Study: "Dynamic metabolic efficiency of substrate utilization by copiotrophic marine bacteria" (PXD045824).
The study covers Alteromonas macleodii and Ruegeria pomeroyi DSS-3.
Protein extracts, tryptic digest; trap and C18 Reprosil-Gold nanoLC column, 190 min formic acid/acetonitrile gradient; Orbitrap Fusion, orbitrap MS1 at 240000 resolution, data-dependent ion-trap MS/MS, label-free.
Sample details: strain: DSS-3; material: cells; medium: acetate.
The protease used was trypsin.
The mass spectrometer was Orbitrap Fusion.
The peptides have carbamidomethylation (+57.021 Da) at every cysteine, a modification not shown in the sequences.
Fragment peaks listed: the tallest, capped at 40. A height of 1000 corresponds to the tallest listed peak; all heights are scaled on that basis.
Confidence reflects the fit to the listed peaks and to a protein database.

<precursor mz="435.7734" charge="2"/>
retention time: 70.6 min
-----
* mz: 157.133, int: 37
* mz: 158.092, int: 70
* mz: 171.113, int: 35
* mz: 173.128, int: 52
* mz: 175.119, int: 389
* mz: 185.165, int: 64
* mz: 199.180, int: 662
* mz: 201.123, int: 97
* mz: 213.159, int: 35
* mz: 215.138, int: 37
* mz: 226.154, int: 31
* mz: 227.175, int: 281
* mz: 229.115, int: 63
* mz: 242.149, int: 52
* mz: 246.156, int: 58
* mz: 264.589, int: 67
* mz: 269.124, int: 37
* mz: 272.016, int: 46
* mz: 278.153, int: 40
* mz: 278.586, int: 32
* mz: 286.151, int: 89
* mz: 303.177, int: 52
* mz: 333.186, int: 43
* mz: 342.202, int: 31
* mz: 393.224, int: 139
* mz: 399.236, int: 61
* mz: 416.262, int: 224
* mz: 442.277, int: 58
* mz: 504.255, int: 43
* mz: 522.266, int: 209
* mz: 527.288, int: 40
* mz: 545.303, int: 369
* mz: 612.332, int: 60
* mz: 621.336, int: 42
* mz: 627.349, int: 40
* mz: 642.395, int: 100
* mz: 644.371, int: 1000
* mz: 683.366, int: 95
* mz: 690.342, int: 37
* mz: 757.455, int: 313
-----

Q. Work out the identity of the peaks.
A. 175.12: y1; 303.18: y2; 416.26: y3; 545.30: y4; 644.37: y5; 757.46: y6; 227.18: b2; 158.09: y1-NH3; 286.15: y2-NH3; 399.24: y3-NH3; 527.29: y4-H2O; 627.35: y5-NH3; 199.18: a2; 185.17: internal LV-CO; 213.16: internal LV; 242.15: internal LQ; 342.20: internal LVE

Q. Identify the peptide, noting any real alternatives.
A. {"ILVELQR": "near certain"}

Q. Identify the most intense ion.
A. The signal at m/z 644.371 corresponds to y5, namely the last 5 residues (VELQR), charge 1+.

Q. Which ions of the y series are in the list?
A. y1, y2, y3, y4, y5 and y6.

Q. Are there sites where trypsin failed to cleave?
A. There are none.